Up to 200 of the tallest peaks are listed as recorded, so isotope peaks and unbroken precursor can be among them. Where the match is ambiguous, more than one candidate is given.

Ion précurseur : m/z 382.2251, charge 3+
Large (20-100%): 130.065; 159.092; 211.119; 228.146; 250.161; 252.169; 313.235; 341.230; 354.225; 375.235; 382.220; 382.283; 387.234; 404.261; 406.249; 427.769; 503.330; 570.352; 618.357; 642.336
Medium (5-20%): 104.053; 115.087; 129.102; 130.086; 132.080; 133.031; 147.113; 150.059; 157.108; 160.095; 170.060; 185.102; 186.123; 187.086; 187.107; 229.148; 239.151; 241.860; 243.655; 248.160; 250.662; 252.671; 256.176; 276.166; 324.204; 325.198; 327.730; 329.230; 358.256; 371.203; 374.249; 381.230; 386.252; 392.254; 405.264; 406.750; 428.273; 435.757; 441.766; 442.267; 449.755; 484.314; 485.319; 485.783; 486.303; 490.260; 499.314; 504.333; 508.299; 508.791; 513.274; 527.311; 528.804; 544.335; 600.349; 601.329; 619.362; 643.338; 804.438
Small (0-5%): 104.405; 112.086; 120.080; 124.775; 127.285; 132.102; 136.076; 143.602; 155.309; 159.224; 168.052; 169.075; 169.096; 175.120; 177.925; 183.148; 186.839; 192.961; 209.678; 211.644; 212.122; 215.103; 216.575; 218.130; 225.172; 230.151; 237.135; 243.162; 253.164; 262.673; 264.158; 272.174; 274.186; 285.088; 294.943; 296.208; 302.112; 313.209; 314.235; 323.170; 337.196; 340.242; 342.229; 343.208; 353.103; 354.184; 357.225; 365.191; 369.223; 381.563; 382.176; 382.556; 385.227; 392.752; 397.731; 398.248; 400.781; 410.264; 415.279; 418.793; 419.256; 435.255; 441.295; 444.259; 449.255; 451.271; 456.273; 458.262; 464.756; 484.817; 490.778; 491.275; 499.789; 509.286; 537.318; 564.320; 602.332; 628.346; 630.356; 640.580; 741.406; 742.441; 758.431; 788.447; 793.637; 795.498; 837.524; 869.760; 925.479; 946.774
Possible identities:
* ARIWDVRTK | 99%
Mods: none
Precursor error: +1.9 ppm
Intensity explained: 51%
Bond coverage: 8 of 8
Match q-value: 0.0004
From protein: Pleiotropic regulator 1 (PLRG1, O43660)
Location: 312-320
Order taken from the database: none
Annotated peaks: [(147.113, "y1"), (248.160, "y2"), (404.261, "y3"), (503.330, "y4"), (252.169, "y4++"), (618.357, "y5"), (804.438, "y6"), (537.318, "y8++"), (228.146, "b2"), (341.230, "b3"), (527.311, "b4"), (264.158, "b4++"), (642.336, "b5"), (741.406, "b6"), (371.203, "b6++"), (449.255, "b7++"), (129.102, "y1-H2O"), (130.086, "y1-NH3"), (230.151, "y2-H2O"), (386.252, "y3-H2O"), (387.234, "y3-NH3"), (485.319, "y4-H2O"), (486.303, "y4-NH3"), (243.162, "y4-H2O++"), (243.655, "y4-NH3++"), (600.349, "y5-H2O"), (601.329, "y5-NH3"), (528.804, "y8-NH3++"), (211.119, "b2-NH3"), (324.204, "b3-NH3"), (490.778, "b8-H2O++"), (313.235, "a3"), (499.314, "a4"), (187.107, "int(DV-CO)"), (215.103, "int(DV)"), (256.176, "int(VR)"), (302.112, "int(WD)"), (357.225, "int(VRT)"), (456.273, "int(RIW)"), (112.086, "Imm-R-NH3"), (159.092, "Imm-W"), (160.095, "Imm-W 13C"), (212.122, "b2-NH3 13C"), (229.148, "b2 13C"), (252.671, "y4++ 13C"), (405.264, "y3 13C"), (491.275, "b8-H2O++ 13C"), (504.333, "y4 13C"), (602.332, "y5-NH3 13C"), (619.362, "y5 13C"), (643.338, "b5 13C")]

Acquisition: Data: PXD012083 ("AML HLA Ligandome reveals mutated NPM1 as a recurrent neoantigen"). The sample derives from Homo sapiens. Experimental condition: material: peripheral blood mononuclear cells; clinical group: acute myeloid leukemia; extract: HLA-bound peptides (immunoprecipitation). No enzymatic digestion preceded the measurement of these peptides. The spectra were recorded with HCD fragmentation.